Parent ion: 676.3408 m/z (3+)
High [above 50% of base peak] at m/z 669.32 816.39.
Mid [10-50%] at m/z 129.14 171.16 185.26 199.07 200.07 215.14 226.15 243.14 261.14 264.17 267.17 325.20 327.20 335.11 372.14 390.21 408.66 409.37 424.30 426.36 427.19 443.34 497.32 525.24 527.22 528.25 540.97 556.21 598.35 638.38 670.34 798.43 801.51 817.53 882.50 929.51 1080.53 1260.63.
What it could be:
1) TPQVVIEDSEIFAAHEGGK (99%)
Modifications: none
Chemical formula: C89H139N23O31
Calculated mass: 2026.0007 Da
Backbone bonds with an ion: 14 of 18
Protein: Malate dehydrogenase (Oxaloacetate decarboxylating) (MSMEI_4928, I7G6R7)
Location: 7-25
Neutral mass: 2026.001 Da
Assignments:
* 816.39 = y8
* 669.32 = y7
* 598.35 = y6
* 527.22 = y5
* 525.24 = b5
* 929.51 = y9
* 817.53 = y8 iso1
* 261.14 = y3
* 171.16 = a2
* 390.21 = y4
* 408.66 = y8++
* 670.34 = y7 iso1
* 638.38 = b6
* 199.07 = b2
* 1080.53 = b10-H2O
* 243.14 = y3-H2O
* 335.11 = y7++
* 426.36 = b4
* 882.50 = b8
* 372.14 = y4-H2O
* 497.32 = a5
* 327.20 = b3
* 801.51 = y15++
* 528.25 = y5 iso1
* 129.14 = y1-H2O
* 1260.63 = y12
* 540.97 = b10-H2O++
* 264.17 = y5++
* 798.43 = y8-H2O

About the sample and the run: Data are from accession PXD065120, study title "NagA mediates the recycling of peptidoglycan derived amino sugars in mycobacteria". The sample under study is from Mycolicibacterium smegmatis. Conditions of this sample: material: whole cells; medium: Middlebrook 7H9; time: mid-exponential phase (OD600 0.8); genotype: nagA deletion mutant. The sample was digested using trypsin. Tandem mass spectra were obtained on Orbitrap Fusion. The fragment scans are low resolution (about ±0.5 m/z).